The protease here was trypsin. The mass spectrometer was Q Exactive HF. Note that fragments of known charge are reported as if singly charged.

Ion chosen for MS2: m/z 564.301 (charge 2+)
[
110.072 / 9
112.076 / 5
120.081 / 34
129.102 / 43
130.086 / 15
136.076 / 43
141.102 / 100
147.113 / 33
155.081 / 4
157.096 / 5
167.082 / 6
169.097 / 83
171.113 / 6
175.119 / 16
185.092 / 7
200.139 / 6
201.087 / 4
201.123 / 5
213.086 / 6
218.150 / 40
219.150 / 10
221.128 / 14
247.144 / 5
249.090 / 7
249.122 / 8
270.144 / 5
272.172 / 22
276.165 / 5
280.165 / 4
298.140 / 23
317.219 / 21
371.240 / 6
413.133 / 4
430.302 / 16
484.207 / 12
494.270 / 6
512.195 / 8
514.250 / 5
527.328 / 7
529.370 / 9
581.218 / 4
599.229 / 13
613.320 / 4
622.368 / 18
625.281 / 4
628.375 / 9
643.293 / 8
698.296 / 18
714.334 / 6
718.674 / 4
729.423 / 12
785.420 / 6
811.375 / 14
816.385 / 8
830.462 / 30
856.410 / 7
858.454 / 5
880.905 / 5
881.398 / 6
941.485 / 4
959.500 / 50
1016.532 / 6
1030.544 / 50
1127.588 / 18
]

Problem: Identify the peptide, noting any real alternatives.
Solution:
  PAEGEDVLVAK (0.99)

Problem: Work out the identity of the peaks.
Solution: 147.11 y1, 218.15 y2, 317.22 y3, 430.30 y4, 529.37 y5, 830.46 y8, 959.50 y9, 1030.54 y10, 169.10 b2, 298.14 b3, 484.21 b5, 599.23 b6, 698.30 b7, 811.38 b8, 129.10 y1-H2O, 130.09 y1-NH3, 200.14 y2-H2O, 201.12 y2-NH3, 941.49 y9-H2O, 581.22 b6-H2O, 141.10 a2, 270.14 a3, 1127.59 precursor, 171.11 internal VA, 201.09 internal AE

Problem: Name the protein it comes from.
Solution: V-type proton ATPase catalytic subunit A (LOC100837180, I1HXT6), residues 591 to 601; number of other genes with the same peptide: 1.

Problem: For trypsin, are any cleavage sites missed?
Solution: Count: 0.